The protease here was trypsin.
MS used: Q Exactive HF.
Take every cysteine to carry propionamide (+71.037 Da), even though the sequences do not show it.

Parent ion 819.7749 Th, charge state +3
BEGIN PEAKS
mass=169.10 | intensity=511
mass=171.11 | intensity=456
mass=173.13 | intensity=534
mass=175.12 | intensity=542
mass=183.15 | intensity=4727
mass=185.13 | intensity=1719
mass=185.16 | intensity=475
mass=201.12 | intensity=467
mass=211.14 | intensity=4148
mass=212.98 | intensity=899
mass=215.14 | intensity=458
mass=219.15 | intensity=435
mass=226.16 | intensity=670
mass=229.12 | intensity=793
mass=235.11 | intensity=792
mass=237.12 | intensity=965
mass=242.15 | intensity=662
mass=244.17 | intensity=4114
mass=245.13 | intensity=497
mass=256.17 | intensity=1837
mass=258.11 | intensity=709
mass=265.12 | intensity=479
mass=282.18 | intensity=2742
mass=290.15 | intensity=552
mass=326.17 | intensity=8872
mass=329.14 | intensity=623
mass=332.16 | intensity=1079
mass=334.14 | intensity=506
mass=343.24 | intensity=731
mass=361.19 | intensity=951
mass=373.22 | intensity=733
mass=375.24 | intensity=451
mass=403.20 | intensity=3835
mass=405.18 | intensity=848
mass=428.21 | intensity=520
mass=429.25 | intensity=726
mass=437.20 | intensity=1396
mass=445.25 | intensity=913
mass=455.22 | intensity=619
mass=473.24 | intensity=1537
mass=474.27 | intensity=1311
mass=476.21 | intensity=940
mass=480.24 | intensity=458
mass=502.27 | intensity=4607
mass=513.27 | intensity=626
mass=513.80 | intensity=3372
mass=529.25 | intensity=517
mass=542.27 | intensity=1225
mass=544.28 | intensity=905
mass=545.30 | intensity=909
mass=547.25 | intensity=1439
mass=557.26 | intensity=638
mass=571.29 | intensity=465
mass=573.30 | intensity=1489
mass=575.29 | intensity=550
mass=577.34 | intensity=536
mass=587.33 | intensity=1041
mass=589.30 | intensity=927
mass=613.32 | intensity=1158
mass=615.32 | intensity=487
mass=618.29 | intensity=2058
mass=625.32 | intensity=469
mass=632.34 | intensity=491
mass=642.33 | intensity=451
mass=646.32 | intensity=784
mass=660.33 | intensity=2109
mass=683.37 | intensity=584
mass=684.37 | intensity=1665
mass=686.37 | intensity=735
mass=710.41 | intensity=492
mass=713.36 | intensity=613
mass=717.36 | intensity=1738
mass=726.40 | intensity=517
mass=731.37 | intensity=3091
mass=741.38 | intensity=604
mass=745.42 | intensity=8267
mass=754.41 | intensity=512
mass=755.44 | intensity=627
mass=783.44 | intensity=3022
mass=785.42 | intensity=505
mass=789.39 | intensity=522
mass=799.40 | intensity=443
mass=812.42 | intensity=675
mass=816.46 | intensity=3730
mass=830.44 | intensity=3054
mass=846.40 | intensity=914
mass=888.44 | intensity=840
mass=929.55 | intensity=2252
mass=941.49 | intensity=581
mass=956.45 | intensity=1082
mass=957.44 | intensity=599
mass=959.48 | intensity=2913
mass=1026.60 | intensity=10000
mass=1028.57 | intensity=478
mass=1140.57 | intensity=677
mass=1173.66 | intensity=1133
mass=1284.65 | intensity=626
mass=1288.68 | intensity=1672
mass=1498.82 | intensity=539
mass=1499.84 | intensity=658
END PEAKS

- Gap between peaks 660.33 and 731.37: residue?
  The separation is 71.04, consistent with alanine (A) at residue mass 71.04.

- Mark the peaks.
  244.17 → y2
343.24 → y3
577.34 → y5
745.42 → y7
373.22 → y7++
816.46 → y8
929.55 → y9
1026.60 → y10
513.80 → y10++
1173.66 → y11
587.33 → y11++
1288.68 → y12
1498.82 → y14
185.13 → b2
256.17 → b3
474.27 → b5
589.30 → b6
660.33 → b7
731.37 → b8
830.44 → b9
959.48 → b10
1284.65 → b13
226.16 → y2-H2O
571.29 → b6-H2O
642.33 → b7-H2O
713.36 → b8-H2O
812.42 → b9-H2O
941.49 → b10-H2O
169.10 → int. AP
171.11 → int. AV
183.15 → int. PI-CO
201.12 → int. VE-CO
211.14 → int. PI
229.12 → int. VE
235.11 → int. AY
242.15 → int. AAV
245.13 → int. FP
258.11 → int. ADA
282.18 → int. PLA
290.15 → int. AAF
326.17 → int. VEP
329.14 → int. ADAA
332.16 → int. PAY
334.14 → int. FAD
361.19 → int. AAFA
403.20 → int. APAY
405.18 → int. AFAD
429.25 → int. FPLA
455.22 → int. EPID
473.24 → int. PIDF
502.27 → int. PAYAV

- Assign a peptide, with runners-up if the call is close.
  IAAFADAAVEPIDFPLAPAYAVPK, probability 99%

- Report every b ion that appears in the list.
  b2, b3, b5, b6, b7, b8, b9, b10 and b13.

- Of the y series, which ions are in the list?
  y2, y3, y5, y7, y8, y9, y10, y11, y12 and y14.

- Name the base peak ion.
  At m/z 1026.60: y10, corresponding to the last 10 residues (PLAPAYAVPK), charge 1+.